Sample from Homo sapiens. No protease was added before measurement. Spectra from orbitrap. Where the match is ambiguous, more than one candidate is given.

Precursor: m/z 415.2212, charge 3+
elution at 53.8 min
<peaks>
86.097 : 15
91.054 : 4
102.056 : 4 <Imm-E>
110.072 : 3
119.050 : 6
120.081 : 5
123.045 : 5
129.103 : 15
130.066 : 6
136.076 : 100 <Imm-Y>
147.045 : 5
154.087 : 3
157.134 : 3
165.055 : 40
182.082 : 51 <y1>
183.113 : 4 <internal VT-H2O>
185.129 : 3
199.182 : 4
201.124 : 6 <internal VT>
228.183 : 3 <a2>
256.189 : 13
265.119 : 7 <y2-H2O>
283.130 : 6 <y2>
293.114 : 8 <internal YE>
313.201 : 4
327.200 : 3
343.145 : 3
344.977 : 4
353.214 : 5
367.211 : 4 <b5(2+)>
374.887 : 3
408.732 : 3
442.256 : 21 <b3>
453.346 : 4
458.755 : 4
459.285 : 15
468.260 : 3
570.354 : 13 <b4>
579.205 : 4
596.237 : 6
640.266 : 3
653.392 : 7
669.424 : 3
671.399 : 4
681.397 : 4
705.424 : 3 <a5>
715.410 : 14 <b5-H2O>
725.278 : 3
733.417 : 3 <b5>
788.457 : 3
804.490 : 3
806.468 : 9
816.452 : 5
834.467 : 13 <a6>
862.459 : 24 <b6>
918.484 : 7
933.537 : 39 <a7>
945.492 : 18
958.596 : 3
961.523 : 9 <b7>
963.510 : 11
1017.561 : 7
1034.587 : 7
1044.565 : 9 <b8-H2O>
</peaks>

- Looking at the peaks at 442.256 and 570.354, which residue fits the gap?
  The interval measures 128.098 and matches lysine (K), residue mass 128.095.

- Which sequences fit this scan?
  RVWKYEVTY
Estimated probability: 0.99
Alternatives: none found

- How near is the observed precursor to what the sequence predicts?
  Theoretical m/z = 415.2205, thus error = +1.7 ppm.

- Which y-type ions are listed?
  y1 and y2.

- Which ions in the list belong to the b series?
  b3, b4, b5, b6 and b7.